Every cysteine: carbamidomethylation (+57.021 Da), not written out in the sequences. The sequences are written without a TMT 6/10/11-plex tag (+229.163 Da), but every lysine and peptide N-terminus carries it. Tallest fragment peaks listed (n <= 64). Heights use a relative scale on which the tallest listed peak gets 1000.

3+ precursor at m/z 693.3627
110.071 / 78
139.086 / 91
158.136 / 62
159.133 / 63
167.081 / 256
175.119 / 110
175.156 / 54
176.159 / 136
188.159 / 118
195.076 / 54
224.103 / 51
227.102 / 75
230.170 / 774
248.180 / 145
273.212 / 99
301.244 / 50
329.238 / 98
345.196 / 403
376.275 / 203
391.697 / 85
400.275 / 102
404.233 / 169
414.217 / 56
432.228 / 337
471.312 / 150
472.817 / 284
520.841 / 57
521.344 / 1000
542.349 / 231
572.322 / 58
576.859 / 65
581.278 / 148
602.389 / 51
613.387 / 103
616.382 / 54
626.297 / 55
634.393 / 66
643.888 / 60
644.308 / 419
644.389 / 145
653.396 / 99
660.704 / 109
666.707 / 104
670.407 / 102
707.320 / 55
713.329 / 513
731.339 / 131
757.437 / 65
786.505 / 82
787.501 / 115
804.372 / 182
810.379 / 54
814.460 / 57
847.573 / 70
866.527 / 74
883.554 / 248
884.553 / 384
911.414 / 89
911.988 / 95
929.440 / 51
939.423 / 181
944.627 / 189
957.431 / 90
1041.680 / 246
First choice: DSPDS[Phospho]PEPPNKK [very high]
Modified residues: phosphorylation on S5 | Formula: C79[13C]12H148N18[15N]3O31P | Calculated mass: 2077.0701 Da | Error: -1.9 ppm | Share of listed intensity explained: 53% | Cleavages seen: 8 of 11 | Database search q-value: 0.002 | Organism: Homo sapiens | Order not shown by the fragments: P3-D4, P6-E7, N10-K11
Fragment matches:
ion	m/z
y5^2	521.344
intact tag	230.170
b5-98	713.329
b4	644.308
b1	345.196
b2	432.228
y4^2	472.817
y5	1041.680
y1	376.275
y4	944.627
b7-98	939.423
a2	404.233
precursor-98^3	660.704
int. PE	227.102
y3	847.573
y7^2	634.393
y6-18^2	576.859
b2-18	414.217
b4-18	626.297
b6-98	810.379

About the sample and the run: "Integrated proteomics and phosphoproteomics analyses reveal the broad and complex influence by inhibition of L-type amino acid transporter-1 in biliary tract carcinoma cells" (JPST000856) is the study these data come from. The specimen is from Homo sapiens. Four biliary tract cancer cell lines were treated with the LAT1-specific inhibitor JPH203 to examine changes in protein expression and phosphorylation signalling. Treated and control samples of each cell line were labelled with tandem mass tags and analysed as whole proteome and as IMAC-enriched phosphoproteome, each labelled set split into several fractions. Conditions of this sample: strain: KKU-213; material: biliary tract cancer cells; extract: IMAC phosphopeptide enrichment. Enzymatic digestion was performed using trypsin. Instrument | Q Exactive.